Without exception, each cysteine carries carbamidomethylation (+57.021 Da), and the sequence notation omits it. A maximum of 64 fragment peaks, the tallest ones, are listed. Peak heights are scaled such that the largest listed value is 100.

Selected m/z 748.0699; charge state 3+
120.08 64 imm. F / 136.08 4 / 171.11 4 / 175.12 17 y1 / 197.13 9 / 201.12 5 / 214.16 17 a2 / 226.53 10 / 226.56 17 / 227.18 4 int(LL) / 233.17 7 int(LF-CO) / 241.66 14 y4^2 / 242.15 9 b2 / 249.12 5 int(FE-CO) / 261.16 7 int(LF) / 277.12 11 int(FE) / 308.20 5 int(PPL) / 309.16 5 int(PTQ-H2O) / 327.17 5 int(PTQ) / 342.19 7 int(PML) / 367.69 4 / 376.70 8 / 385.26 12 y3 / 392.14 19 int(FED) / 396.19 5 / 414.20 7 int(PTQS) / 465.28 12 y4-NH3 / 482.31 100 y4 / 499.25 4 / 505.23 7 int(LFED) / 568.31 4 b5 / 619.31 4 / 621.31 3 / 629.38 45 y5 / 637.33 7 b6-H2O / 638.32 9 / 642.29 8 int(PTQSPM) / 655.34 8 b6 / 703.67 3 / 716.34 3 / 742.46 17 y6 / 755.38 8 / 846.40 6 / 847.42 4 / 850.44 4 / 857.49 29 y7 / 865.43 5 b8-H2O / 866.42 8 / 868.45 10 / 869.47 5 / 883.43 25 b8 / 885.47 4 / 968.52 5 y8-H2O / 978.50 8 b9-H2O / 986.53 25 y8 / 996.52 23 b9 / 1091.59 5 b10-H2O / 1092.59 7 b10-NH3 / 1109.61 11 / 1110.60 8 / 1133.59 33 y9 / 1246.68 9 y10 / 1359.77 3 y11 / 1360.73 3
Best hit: QLPTQSPMLLFEDLFPPLR (confident, 99%)
PTMs: none
Calculated mass: 2241.1868 Da
Mass error: +0.5 ppm
Bond coverage: 13 of 18
Measured neutral mass: 2241.188 Da

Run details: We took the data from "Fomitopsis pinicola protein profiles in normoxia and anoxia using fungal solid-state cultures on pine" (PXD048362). Species: Fomitopsis pinicola. Enzyme: trypsin. The peptides were measured on Orbitrap Exploris 480.